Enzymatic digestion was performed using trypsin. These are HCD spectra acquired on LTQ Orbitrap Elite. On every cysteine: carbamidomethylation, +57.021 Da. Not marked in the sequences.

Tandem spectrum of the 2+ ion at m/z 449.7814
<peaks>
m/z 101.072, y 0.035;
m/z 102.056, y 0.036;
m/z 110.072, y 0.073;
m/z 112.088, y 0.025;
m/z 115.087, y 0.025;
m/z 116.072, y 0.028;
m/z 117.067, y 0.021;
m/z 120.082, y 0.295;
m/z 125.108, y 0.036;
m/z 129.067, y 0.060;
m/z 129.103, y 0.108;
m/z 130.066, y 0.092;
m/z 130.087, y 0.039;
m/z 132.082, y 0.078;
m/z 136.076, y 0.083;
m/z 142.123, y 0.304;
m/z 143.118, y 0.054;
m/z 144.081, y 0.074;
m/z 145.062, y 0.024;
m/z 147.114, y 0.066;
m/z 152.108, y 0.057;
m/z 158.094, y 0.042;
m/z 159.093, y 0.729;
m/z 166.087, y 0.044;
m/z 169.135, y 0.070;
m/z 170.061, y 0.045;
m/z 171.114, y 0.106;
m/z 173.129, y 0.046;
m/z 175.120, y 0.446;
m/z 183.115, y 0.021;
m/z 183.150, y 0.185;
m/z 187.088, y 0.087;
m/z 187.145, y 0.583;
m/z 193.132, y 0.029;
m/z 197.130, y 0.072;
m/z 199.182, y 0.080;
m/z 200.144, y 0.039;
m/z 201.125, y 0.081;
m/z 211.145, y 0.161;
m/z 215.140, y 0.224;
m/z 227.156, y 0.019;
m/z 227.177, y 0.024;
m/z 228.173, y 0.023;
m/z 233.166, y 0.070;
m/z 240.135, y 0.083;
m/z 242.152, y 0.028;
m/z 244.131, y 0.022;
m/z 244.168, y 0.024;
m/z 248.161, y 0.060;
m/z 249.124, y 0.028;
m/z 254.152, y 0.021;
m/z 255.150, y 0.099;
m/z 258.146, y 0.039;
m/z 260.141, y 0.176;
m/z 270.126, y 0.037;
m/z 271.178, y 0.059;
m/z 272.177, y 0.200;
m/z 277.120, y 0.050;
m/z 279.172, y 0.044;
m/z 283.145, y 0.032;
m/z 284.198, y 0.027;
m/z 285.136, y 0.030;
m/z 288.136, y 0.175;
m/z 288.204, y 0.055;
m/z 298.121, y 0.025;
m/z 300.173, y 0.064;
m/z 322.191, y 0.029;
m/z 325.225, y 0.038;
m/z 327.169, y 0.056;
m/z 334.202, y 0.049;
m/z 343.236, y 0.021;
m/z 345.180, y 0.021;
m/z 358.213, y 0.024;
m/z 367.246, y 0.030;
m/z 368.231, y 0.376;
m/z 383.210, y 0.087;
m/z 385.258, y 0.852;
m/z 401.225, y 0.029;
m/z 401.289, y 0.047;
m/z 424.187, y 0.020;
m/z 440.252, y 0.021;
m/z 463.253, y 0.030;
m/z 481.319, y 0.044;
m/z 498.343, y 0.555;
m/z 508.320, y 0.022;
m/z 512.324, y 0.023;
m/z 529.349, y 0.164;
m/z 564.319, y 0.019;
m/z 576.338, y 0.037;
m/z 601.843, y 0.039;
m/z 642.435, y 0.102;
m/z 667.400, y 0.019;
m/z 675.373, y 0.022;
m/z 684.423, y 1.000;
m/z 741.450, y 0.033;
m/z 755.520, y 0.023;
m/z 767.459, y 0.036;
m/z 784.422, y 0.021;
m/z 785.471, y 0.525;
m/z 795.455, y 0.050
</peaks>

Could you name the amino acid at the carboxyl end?
Residue: arginine (R).

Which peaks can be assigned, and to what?
immonium R-17: 112.088
y1-17: 158.094
immonium W: 159.093
y1: 175.120
internal-LP-28: 183.150
a2: 187.145
b2-18: 197.130
internal-LP: 211.145
b2: 215.140
internal-TW-28: 260.141
internal-TW-18: 270.126
y2-17: 271.178
internal-WL-28: 272.177
internal-TW: 288.136
y2: 288.204
internal-WL: 300.173
y5-17^2: 334.202
y3-18: 367.246
y3-17: 368.231
b3-18: 383.210
y3: 385.258
y4-17: 481.319
y4: 498.343
y5-17: 667.400
y5: 684.423
y6-18: 767.459
y6: 785.471

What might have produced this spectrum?
ITWLPIR, probability 99%
Further peaks fit a co-eluting peptide: GSLIQLLR, charge 2, m/z 450.29; its peaks: b2 145.062, b3 258.146, y3 401.289, y4 529.349, y5 642.435, y6 755.520